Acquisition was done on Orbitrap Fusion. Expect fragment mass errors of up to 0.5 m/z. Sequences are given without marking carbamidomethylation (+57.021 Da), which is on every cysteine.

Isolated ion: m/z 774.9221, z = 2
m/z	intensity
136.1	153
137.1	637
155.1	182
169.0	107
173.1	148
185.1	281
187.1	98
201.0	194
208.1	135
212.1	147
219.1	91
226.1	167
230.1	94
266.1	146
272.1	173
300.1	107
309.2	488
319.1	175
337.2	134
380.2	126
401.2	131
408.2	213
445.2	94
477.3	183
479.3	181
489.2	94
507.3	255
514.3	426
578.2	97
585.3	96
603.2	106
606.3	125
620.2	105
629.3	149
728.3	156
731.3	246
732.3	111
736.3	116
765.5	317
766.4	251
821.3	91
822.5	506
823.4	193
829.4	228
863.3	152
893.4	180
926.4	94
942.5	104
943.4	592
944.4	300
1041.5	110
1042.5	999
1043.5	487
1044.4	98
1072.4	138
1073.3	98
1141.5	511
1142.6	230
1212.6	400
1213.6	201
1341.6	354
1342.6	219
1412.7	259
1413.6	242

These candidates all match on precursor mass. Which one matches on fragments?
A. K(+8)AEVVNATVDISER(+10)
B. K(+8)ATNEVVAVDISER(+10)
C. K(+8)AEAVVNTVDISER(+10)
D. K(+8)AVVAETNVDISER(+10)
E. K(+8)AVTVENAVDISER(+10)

C, sequence K(+8)AEAVVNTVDISER(+10). Matching b and y ions: 13 for A, 10 for B, 18 for C, 13 for D and 13 for E.

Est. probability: 0.99
Fragment ions:
185.1 → y1
401.2 → y3
514.3 → y4
629.3 → y5
728.3 → y6
829.4 → y7
943.4 → y8
1042.5 → y9
1141.5 → y10
1212.6 → y11
1341.6 → y12
1412.7 → y13
208.1 → b2
337.2 → b3
408.2 → b4
507.3 → b5
606.3 → b6
821.3 → b8
926.4 → y8-NH3
319.1 → b3-H2O
489.2 → b5-H2O
309.2 → a3
380.2 → a4
479.3 → a5
765.5 → precursor-H2O²⁺
944.4 → y8 isotope
1043.5 → y9 isotope
1142.6 → y10 isotope
1213.6 → y11 isotope
1342.6 → y12 isotope
1413.6 → y13 isotope